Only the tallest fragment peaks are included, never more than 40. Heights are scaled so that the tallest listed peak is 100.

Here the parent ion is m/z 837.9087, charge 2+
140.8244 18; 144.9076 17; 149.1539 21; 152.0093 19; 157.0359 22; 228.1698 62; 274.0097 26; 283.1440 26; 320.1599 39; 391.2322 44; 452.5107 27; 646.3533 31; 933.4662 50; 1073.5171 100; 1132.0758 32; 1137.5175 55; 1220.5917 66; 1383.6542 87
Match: VKYFGM[Oxidation]SEAGAETIR
P(correct): 0.90
Other contenders: none
Modified residues: oxidation on M6
Calculated monoisotopic mass: 1673.8083 Da
Error: -3.3 ppm
Intensity explained: 67%
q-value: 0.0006
Protein: Aldo/keto reductase (Fjoh_0168, A5FNK4)
Organism: Flavobacterium johnsoniae
Peak labels: [(228.1698, "b2"), (391.2322, "b3"), (646.3533, "y6"), (933.4662, "y9"), (1073.5171, "y11-CH4SO"), (1137.5175, "y11"), (1220.5917, "y12-CH4SO"), (1383.6542, "y13-CH4SO")]

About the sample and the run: The sample was prepared from Flavobacterium johnsoniae UW101. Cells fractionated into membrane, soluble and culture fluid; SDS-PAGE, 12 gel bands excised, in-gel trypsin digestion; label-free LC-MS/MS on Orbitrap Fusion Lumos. Recorded for this sample: strain: UW101; extract: SDS-PAGE gel bands, trypsin digest. Digest: trypsin. Instrument: Orbitrap Fusion Lumos.